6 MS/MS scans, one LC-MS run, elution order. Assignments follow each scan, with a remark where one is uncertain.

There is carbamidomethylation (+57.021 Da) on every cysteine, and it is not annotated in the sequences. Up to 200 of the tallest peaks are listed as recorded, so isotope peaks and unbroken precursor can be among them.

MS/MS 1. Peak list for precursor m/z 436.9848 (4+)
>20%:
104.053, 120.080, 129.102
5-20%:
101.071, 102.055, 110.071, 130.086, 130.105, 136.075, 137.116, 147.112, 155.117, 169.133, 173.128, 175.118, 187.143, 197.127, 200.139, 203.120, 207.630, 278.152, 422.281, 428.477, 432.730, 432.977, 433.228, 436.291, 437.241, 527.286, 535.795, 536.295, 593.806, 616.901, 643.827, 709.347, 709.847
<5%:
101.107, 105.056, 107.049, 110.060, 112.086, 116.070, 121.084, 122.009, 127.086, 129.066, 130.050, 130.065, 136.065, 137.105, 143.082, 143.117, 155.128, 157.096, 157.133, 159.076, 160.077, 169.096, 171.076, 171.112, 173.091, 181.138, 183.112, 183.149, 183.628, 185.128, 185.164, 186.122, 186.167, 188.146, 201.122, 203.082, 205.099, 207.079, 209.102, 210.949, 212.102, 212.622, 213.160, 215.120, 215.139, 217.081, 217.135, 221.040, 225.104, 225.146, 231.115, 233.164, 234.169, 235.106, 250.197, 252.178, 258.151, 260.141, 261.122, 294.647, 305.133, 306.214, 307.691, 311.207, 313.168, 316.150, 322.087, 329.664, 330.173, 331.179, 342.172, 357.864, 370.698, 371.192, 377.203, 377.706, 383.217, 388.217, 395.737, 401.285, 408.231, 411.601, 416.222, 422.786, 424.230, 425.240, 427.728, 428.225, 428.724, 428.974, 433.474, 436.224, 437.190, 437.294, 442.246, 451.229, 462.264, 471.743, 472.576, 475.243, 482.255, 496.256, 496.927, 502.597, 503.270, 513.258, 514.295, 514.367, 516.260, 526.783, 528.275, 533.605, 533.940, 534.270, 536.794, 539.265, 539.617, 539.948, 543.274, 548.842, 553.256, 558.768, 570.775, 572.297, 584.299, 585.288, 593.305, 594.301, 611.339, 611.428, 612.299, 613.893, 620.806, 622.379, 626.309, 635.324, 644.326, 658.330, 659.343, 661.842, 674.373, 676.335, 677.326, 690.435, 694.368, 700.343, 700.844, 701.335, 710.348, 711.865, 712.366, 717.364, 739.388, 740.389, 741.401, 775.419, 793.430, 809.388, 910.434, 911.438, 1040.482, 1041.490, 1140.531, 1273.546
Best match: KAKMTDFDRFKVMK
Match probability: 99%
Next best: none
Theoretical neutral mass: 1743.9164 Da
Share of listed intensity explained: 44%
Peak annotations:
101.107  a1
104.053  imm(M)
105.056  imm(M) iso1
112.086  imm(R-NH3)
120.080  imm(F)
121.084  imm(F) iso1
129.102  y1-H2O
130.086  y1-NH3
147.112  y1
183.112  b2-NH3
200.139  b2
260.141  y2-H2O
261.122  y2-NH3
278.152  y2
311.207  b3-NH3
329.664  b6-NH3²⁺
331.179  int. AKM
432.730  parent-NH3⁴⁺
432.977  parent-NH3⁴⁺ iso1
433.228  parent-NH3⁴⁺ iso2
442.246  b4-NH3
526.783  y8-H2O²⁺
533.605  b13³⁺
533.940  b13³⁺ iso1
535.795  y8²⁺
536.295  y8²⁺ iso1
536.794  y8²⁺ iso2
539.617  y13³⁺
539.948  y13³⁺ iso1
584.299  y9-H2O²⁺
593.305  y9²⁺
612.299  b10-NH3²⁺
620.806  b10²⁺
643.827  y10²⁺
644.326  y10²⁺ iso1
700.343  y11-H2O²⁺
700.844  y11-H2O²⁺ iso1
709.347  y11²⁺
709.847  y11²⁺ iso1
710.348  y11²⁺ iso2

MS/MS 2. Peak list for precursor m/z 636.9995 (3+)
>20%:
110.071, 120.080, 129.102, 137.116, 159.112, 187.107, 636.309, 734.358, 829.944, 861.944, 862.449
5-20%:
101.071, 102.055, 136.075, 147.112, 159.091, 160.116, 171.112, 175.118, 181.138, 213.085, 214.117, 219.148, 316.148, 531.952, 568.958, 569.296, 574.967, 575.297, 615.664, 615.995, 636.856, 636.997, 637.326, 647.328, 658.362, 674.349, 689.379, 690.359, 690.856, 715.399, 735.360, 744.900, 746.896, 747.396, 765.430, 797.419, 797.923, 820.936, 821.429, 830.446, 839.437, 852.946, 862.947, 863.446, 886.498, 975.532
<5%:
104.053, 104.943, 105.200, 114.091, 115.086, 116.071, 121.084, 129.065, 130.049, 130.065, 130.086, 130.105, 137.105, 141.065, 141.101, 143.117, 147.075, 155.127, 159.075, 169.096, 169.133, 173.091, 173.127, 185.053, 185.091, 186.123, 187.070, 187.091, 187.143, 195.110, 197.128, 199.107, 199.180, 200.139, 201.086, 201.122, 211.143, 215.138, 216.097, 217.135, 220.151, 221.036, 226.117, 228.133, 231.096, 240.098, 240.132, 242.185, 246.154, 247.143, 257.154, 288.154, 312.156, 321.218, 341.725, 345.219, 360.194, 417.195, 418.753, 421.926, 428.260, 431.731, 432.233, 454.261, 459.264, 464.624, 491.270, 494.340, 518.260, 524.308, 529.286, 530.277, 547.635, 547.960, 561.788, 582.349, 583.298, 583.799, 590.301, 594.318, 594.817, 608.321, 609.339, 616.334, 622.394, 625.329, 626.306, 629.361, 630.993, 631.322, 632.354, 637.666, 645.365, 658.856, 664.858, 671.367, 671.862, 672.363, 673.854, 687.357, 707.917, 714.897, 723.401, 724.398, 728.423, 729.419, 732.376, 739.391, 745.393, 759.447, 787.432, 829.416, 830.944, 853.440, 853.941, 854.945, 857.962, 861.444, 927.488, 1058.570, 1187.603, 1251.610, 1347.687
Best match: SVETLKEM[+15.9949]IKSGMNVAR
Match probability: 99%
Next best: none
Theoretical neutral mass: 1907.9809 Da
Share of listed intensity explained: 50%
Peak annotations:
102.055  imm(E)
104.053  imm(M)
159.112  a2
160.116  a2 iso1
169.096  b2-H2O
175.118  y1
187.107  b2
246.154  y2
288.154  a3
316.148  b3
345.219  y3
417.195  b4
431.731  y8²⁺
432.233  y8²⁺ iso1
459.264  y4
518.260  int. LKEM[+15.9949]
530.277  b5
531.952  y14³⁺
561.788  y10²⁺
574.967  y15³⁺
575.297  y15³⁺ iso1
590.301  y5
615.664  parent-CH4SO³⁺
615.995  parent-CH4SO³⁺ iso1
616.334  parent-CH4SO³⁺ iso2
626.306  y11²⁺
630.993  parent-H2O³⁺
631.322  parent-H2O³⁺ iso1
636.997  parent³⁺
637.326  parent³⁺ iso1
637.666  parent³⁺ iso2
647.328  y6
658.362  y12-CH4SO²⁺
690.359  y12²⁺
690.856  y12²⁺ iso1
714.897  y13-CH4SO²⁺
734.358  y7
735.360  y7 iso1
746.896  y13²⁺
747.396  y13²⁺ iso1
797.419  y14²⁺
797.923  y14²⁺ iso1
829.944  y15-CH4SO²⁺
830.446  y15-CH4SO²⁺ iso1
830.944  y15-CH4SO²⁺ iso2
852.946  y15-H2O²⁺
861.944  y15²⁺
862.449  y15²⁺ iso1
862.947  y15²⁺ iso2
863.446  y15²⁺ iso3
975.532  y9
1058.570  y10-CH4SO
1251.610  y11

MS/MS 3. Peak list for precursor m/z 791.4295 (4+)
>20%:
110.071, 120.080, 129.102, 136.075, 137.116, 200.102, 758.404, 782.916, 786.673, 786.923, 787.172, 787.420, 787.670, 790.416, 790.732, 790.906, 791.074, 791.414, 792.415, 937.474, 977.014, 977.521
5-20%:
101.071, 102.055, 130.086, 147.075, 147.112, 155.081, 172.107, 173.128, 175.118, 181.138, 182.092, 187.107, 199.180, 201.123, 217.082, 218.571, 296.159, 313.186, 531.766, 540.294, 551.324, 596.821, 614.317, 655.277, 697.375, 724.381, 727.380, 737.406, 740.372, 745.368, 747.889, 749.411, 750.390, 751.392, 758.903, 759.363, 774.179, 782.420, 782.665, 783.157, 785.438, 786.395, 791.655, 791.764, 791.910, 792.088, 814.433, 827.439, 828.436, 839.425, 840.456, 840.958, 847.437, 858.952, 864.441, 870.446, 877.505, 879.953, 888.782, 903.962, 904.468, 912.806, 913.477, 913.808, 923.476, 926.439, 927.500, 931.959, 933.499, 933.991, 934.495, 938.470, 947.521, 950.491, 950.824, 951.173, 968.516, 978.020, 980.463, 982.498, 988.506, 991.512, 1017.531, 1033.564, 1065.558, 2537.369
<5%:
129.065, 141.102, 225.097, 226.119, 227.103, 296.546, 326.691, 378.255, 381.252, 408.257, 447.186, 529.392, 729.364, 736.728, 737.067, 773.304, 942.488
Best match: QALLKQGQDNLSSVKETQKKWAEQYLK via the M+1 peak
Match probability: 90%
Next best: none
Theoretical neutral mass: 3160.6881 Da
Share of listed intensity explained: 40%
Peak annotations:
101.071  a1
102.055  imm(E)
129.102  y1-H2O
130.086  y1-NH3
136.075  imm(Y)
147.112  y1
172.107  a2
182.092  b2-H2O
200.102  b2
296.159  b3-NH3
313.186  b3
408.257  b4-H2O
551.324  y4
596.821  b11-NH3²⁺
614.317  b17³⁺
727.380  y18³⁺
751.392  y6
786.673  parent-H2O⁴⁺
786.923  parent-NH3⁴⁺
787.172  parent-NH3⁴⁺ iso1
787.420  parent-NH3⁴⁺ iso2
787.670  parent-NH3⁴⁺ iso3
827.439  y21³⁺
840.456  y13²⁺
840.958  y13²⁺ iso1
912.806  y23³⁺
933.499  y15²⁺
937.474  y7
938.470  y7 iso1
950.491  y24³⁺
950.824  y24³⁺ iso1
968.516  y16-NH3²⁺
977.014  y16²⁺
977.521  y16²⁺ iso1
978.020  y16²⁺ iso2
1033.564  y17²⁺
1065.558  y8

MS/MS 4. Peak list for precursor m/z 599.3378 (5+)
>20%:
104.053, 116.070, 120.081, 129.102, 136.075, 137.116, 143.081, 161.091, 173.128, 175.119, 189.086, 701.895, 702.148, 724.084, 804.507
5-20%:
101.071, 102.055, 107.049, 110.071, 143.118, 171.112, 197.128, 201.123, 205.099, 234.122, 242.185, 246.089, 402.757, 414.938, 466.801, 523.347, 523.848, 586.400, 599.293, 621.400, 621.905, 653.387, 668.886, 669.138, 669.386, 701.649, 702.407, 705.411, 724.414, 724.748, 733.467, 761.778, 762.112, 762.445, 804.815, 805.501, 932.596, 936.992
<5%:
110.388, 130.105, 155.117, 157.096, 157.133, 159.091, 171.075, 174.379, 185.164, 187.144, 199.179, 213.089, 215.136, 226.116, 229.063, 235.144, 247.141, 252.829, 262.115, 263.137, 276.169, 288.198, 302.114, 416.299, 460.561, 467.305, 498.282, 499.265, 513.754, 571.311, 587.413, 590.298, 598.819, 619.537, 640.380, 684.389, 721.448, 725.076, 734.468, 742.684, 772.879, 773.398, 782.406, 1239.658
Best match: STMNFKIGGVTERMPTPVIKAFGILKR via the M+1 peak
Match probability: 90%
Next best: none
Theoretical neutral mass: 2990.6562 Da
Share of listed intensity explained: 40%
Peak annotations:
102.055  imm(E)
104.053  imm(M)
120.081  imm(F)
161.091  a2
171.075  b2-H2O
175.119  y1
189.086  b2
302.114  b3-H2O
402.757  y7²⁺
416.299  y3
466.801  y8²⁺
467.305  y8²⁺ iso1
523.347  y9²⁺
523.848  y9²⁺ iso1
586.400  y5
621.400  y11²⁺
621.905  y11²⁺ iso1
724.084  y20³⁺
724.414  y20³⁺ iso1
724.748  y20³⁺ iso2
725.076  y20³⁺ iso3
733.467  y6
734.468  y6 iso1
761.778  y21³⁺
762.112  y21³⁺ iso1
762.445  y21³⁺ iso2
804.507  y7
932.596  y8

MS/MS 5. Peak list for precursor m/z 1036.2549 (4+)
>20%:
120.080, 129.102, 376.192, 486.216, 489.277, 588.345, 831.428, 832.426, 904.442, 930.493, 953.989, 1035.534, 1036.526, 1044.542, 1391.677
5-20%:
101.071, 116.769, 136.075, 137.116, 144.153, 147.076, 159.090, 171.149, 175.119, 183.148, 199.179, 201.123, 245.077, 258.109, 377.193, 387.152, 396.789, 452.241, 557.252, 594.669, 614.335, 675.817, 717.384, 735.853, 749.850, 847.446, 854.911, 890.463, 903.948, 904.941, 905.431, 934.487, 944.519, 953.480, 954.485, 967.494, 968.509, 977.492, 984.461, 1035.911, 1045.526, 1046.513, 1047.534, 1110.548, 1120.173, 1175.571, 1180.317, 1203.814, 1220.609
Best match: AADEVAEGKLNDHFPLVVWQTGSGTQTNMNVNEVISNR via the M+1 peak
Match probability: 80%
Next best: AADEVAEGKLNDHFPLVVWQTGSGTQTN[+0.9840]MNVNEVISNR, 5%
Peak annotations, taking the likeliest candidate:
101.071  imm(Q)
120.080  imm(F)
159.090  imm(W)
175.119  y1
201.123  int. IS
245.077  int. DE
258.109  b3
376.192  y3
377.193  y3 iso1
387.152  b4
486.216  b5
489.277  y4
557.252  b6
588.345  y5
675.817  b13²⁺
717.384  y6
831.428  y7
832.426  y7 iso1
903.948  b17²⁺
904.442  b17²⁺ iso1
904.941  b17²⁺ iso2
930.493  y8
953.480  b18²⁺
953.989  b18²⁺ iso1
954.485  b18²⁺ iso2
1044.542  y9
1046.513  b19²⁺
1110.548  b20²⁺
1175.571  y10

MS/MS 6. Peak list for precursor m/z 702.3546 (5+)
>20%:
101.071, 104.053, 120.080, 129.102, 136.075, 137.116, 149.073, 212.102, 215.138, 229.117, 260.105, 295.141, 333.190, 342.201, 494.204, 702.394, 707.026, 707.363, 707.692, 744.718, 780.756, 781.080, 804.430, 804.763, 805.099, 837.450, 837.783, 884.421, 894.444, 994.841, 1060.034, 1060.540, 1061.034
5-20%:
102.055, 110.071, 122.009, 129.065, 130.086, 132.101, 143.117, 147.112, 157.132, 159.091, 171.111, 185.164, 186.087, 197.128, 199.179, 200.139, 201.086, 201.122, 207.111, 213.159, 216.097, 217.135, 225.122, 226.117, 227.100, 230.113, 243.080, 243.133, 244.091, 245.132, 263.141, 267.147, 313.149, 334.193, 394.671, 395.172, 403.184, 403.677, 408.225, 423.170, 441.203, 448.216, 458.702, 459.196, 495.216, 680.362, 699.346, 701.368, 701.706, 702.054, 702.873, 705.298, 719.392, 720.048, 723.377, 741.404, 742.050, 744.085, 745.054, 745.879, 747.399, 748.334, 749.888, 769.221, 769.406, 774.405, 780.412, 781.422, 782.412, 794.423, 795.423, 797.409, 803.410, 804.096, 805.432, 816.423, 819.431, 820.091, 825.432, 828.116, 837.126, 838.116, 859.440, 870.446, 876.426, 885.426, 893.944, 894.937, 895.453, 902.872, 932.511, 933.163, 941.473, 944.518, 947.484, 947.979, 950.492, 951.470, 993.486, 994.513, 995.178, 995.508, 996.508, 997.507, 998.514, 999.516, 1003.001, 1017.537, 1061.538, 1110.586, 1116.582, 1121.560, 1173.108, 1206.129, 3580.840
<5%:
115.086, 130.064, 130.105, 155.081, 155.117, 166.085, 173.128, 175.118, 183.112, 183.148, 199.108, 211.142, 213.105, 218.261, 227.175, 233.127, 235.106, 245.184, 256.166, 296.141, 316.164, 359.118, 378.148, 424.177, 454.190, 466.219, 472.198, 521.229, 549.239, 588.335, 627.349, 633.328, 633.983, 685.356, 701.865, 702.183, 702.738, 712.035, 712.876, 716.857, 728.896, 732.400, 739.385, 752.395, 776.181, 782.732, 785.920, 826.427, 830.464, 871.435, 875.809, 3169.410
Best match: MQYAPNTQVEILPQGHESPIFKQFFKDWK via the M+1 peak
Match probability: 85%
Next best: none
Theoretical neutral mass: 3505.7493 Da
Share of listed intensity explained: 42%
Peak annotations:
101.071  imm(Q)
102.055  imm(E)
104.053  imm(M)
110.071  imm(H)
120.080  imm(F)
129.102  y1-H2O
130.086  y1-NH3
130.105  y1-H2O iso1
136.075  imm(Y)
147.112  y1
159.091  imm(W)
216.097  y3-NH3²⁺
243.080  b2-NH3
260.105  b2
295.141  int. PNT-H2O
296.141  int. PNT-H2O iso1
313.149  int. PNT
316.164  y2-NH3
333.190  y2
334.193  y2 iso1
342.201  int. VEI
423.170  b3
424.177  b3 iso1
448.216  y3
494.204  b4
549.239  int. PQGHE
705.298  b6
707.026  y17³⁺
707.363  y17³⁺ iso1
707.692  y17³⁺ iso2
723.377  y5
744.718  y18³⁺
745.054  y18³⁺ iso1
782.412  y19³⁺
785.920  y12²⁺
825.432  y20³⁺
870.446  y6
947.484  y15²⁺
947.979  y15²⁺ iso1
1003.001  y16-NH3²⁺
1060.034  y17²⁺
1060.540  y17²⁺ iso1
1061.034  y17²⁺ iso2
1061.538  y17²⁺ iso3
1116.582  y18²⁺
1173.108  y19²⁺

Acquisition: The specimen is from Homo sapiens. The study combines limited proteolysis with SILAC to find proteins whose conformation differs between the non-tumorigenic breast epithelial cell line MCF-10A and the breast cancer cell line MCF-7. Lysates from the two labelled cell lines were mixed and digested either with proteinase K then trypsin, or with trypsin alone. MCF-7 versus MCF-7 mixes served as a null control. Sample details: material: cell lysate; method: SILAC, Q Exactive; silac pair: MCF-10A vs MCF-7. Protease used: trypsin. The experiment used HCD for fragmentation.